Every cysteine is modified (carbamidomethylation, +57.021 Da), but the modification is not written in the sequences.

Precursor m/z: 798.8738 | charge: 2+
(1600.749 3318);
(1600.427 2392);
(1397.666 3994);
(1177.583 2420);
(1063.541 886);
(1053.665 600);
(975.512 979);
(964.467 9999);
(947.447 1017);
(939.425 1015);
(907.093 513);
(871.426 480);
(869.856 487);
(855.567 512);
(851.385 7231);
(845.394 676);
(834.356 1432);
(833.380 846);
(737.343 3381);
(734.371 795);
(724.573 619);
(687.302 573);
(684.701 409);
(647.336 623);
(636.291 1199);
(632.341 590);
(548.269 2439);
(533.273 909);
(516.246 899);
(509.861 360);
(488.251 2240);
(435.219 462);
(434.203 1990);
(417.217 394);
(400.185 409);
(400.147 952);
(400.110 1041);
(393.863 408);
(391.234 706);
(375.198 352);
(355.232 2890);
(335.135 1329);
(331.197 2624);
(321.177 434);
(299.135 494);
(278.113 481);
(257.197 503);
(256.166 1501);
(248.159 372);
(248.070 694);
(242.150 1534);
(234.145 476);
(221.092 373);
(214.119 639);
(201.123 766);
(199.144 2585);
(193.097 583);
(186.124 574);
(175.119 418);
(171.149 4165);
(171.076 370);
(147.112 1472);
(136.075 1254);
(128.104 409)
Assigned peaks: {"y1 +K": 147.112, "y2 +T": 248.159, "y5 +GNE": 548.269, "y6 +V": 647.336, "y7 +S": 734.371, "y9 +LQ": 975.512, "y9^2+": 488.251, "b2 +CS": 248.070, "y8-NH3": 845.394}
Possible identities:
* CSLNM[+15.9949]LQSVGNETK - high
Formula: C63H109N19O25S2
Theoretical neutral mass: 1595.7283 Da
Precursor mass error: +2.9 ppm
Explained intensity: 12%
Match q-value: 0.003
Neutral mass: 1595.733 Da
Order taken from the database: C1-S2, L3-M5, L6-Q7, G10-E12
Probably mixed in: VVGYNVINTSNNSSK, 2+, precursor 798.40. Ions: b2 199.144, y2 234.145, b3 256.166, y3 321.177, y4 435.219, b5 533.273, b6 632.341, y6 636.291, y7 737.343, y8 851.385, y9 964.467, y10 1063.541, y11 1177.583, y13 1397.666

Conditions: Organism: Schistosoma mansoni. Cleaved with trypsin. Instrument for these spectra: Q Exactive HF.